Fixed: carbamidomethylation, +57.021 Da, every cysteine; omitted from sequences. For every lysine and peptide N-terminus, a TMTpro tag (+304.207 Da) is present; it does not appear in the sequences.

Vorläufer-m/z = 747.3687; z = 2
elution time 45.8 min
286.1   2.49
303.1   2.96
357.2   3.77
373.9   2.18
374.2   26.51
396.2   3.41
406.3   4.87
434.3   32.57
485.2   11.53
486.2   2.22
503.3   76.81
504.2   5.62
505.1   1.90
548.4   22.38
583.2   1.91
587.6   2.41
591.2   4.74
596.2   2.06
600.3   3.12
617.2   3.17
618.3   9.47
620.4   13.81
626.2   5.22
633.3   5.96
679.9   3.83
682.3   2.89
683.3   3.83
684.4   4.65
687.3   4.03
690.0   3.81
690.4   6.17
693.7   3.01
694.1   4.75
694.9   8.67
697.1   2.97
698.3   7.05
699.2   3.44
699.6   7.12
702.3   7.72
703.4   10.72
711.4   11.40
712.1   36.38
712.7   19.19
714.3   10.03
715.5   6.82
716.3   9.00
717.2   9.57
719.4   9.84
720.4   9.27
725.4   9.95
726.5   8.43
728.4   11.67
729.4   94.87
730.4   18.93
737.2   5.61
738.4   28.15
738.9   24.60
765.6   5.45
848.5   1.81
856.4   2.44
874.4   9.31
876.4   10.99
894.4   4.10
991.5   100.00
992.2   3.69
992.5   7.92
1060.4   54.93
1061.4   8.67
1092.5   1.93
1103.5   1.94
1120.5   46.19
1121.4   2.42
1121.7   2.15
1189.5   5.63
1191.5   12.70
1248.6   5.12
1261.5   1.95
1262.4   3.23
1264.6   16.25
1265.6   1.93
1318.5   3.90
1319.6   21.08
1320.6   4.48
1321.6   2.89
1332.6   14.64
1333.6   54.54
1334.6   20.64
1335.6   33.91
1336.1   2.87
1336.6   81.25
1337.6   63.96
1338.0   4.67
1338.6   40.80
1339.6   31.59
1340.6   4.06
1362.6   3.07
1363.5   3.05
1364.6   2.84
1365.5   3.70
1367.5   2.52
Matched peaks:
286.1,y3-NH3
303.1,y3
357.2,y4-NH3
374.2,y4
406.3,a1
434.3,b1
485.2,y5-H2O
503.3,y5
504.2,y5 M+1
600.3,y6-H2O
618.3,y6
620.4,b2
728.4,y7-H2O
738.4,precursor-H2O^2
848.5,a4
856.4,y8-H2O
874.4,y8
876.4,b4
991.5,b5
1060.4,y9
1061.4,y9 M+1
1103.5,b6-NH3
1120.5,b6
1121.4,b6 M+1
1191.5,b7
1248.6,b8
1319.6,b9
1320.6,b9 M+1
Ranking:
1) EWQQDEAGAR [0.99]
Calculated mass: 1492.7231 Da; Precursor mass error: -0.2 ppm; Intensity explained: 38%; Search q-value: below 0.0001; Stretches of unproven order: none

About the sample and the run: Species sampled: Streptomyces formicae. Sample conditions: material: whole-cell biomass; medium: SFM agar; time: 5 days growth. Proteolytic enzyme: trypsin. The measurements used Orbitrap Eclipse as the mass spectrometer and CID for fragmentation. MS2 resolution: low (0.5 m/z tolerance).